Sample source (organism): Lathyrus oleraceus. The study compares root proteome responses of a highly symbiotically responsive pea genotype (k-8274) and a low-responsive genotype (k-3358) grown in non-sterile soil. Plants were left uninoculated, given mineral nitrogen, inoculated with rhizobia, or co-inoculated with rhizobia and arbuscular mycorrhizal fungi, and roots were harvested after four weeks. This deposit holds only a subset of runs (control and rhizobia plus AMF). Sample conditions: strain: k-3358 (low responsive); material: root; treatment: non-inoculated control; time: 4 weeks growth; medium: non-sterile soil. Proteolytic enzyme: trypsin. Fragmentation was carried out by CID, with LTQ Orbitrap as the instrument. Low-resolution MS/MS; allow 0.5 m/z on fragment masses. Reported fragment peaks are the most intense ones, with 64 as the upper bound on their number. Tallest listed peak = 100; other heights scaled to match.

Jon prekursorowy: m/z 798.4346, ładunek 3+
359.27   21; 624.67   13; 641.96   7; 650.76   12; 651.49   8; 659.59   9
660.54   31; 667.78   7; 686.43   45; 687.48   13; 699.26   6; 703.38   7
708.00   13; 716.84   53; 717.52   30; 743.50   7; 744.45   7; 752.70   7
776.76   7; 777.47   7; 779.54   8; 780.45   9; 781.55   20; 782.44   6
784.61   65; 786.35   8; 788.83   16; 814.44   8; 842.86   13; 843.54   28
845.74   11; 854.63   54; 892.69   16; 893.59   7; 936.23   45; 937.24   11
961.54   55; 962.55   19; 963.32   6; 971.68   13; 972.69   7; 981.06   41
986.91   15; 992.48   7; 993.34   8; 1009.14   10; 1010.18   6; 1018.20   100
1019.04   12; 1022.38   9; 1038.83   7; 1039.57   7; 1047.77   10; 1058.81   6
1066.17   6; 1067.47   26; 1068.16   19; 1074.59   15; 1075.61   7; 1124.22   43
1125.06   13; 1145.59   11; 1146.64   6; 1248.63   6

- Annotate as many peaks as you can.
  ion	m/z
y3	359.27
y6	686.43
y7	814.44
y8	961.54
y9	1074.59
y10	1145.59
y17++	981.06
b7	777.47
b11	1248.63
b11++	624.67
b12++	660.54
b13++	716.84
b15++	854.63
b18++	1018.20
b20++	1124.22
y15-H2O++	843.54
b12-H2O++	651.49
b13-H2O++	708.00
b14-H2O++	781.55
b19++ or y19++	1067.47
y6 isotope	687.48
y8 isotope	962.55
y9 isotope	1075.61
y10 isotope	1146.64

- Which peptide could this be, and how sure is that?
  1. LFDGKESPQFVALFQPMVVLK | very high, 99%

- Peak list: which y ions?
  y3, y6, y7, y8, y9, y10 and y17.

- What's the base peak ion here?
  m/z 1018.20 is due to b18++, that is, the first 18 residues (LFDGKESPQFVALFQPMV), charge 2+.

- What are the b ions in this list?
  b7, b11, b12, b13, b15, b18 and b20.

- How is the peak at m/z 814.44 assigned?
  m/z: 814.44 | Ion: y7 | Description: the last 7 residues (QPMVVLK), charge 1+